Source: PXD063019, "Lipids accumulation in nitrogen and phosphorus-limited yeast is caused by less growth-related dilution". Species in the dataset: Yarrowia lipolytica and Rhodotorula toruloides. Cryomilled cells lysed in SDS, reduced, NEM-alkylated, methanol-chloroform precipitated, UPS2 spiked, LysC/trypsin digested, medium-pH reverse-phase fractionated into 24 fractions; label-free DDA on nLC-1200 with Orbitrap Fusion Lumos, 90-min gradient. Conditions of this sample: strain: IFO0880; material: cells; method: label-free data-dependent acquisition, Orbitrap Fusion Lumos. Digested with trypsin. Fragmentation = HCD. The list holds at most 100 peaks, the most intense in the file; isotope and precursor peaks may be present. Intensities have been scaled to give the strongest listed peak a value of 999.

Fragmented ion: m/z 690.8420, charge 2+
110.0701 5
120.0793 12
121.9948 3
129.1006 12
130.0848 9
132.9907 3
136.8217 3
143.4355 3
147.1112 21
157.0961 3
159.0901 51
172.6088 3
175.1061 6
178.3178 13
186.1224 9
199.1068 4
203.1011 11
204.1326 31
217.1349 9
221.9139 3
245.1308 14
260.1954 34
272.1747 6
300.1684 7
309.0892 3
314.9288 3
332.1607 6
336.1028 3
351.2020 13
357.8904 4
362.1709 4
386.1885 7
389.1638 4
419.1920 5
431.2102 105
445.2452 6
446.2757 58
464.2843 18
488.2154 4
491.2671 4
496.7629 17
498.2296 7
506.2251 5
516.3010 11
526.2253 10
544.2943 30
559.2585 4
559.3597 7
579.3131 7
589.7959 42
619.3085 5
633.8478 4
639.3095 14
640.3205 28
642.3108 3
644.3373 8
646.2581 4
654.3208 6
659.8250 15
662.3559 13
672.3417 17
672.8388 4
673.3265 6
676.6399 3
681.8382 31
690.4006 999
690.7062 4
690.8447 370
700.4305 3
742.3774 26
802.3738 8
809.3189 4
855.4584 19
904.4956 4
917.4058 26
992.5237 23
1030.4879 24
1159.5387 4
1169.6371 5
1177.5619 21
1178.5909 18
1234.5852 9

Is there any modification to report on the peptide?
No modification to report.

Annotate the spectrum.
147.1112,y1
204.1326,y2
351.2020,y3
464.2843,y4
579.3131,y5
742.3774,y6
855.4584,y7
992.5237,y8
496.7629,y8^2
1178.5909,y10
589.7959,y10^2
640.3205,y11^2
203.1011,b2
389.1638,b4
526.2253,b5
639.3095,b6
802.3738,b7
917.4058,b8
1030.4879,b9
1177.5619,b10
1234.5852,b11
129.1006,y1-H2O
130.0848,y1-NH3
186.1224,y2-H2O
446.2757,y4-H2O
1159.5387,b10-H2O
175.1061,a2
498.2296,a5
681.8382,precursor-H2O^2
690.8447,precursor^2
110.0701,imm. H
120.0793,imm. F

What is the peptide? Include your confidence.
TTGEHIYDLFGK
Posterior probability: 99%

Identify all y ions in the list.
y1, y2, y3, y4, y5, y6, y7, y8, y10 and y11.

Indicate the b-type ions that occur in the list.
b2, b4, b5, b6, b7, b8, b9, b10 and b11.